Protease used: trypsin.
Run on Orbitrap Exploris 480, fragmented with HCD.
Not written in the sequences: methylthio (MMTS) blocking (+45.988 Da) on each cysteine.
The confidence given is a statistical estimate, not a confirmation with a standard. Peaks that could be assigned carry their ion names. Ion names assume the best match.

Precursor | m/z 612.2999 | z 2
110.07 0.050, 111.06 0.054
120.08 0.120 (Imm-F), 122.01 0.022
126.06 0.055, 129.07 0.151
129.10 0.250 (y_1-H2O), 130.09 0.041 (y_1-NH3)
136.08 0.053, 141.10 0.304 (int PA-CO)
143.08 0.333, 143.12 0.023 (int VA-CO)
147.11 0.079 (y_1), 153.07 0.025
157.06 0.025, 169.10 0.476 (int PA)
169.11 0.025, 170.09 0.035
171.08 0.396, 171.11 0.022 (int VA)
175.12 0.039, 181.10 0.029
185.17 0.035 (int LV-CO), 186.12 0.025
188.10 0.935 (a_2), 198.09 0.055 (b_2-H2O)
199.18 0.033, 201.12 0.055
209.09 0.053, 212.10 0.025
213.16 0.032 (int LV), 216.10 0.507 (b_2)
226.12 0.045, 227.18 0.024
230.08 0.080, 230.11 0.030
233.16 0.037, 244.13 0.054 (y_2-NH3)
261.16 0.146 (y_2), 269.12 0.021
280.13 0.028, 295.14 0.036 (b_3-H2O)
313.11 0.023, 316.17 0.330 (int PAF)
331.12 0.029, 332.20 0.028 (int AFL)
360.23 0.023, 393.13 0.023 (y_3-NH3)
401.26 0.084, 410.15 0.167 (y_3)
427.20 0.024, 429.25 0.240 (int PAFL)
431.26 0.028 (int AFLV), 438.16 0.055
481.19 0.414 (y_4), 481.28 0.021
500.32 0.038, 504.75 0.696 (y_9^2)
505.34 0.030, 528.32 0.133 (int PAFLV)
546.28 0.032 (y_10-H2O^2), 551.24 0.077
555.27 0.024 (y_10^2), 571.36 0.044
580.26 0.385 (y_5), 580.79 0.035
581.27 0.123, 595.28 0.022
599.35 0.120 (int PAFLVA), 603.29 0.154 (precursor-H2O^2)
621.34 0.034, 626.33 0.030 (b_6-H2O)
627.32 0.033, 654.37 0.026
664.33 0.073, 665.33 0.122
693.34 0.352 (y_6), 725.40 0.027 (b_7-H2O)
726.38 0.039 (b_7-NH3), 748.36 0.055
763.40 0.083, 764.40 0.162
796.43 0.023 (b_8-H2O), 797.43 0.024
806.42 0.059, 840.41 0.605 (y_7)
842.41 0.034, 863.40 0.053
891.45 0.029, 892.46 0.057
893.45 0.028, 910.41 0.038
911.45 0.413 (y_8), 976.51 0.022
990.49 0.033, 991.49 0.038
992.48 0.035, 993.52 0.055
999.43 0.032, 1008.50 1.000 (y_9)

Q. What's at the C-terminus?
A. K, lysine.

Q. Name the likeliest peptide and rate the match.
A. NTPAFLVACNK
Certainty: near certain, 99%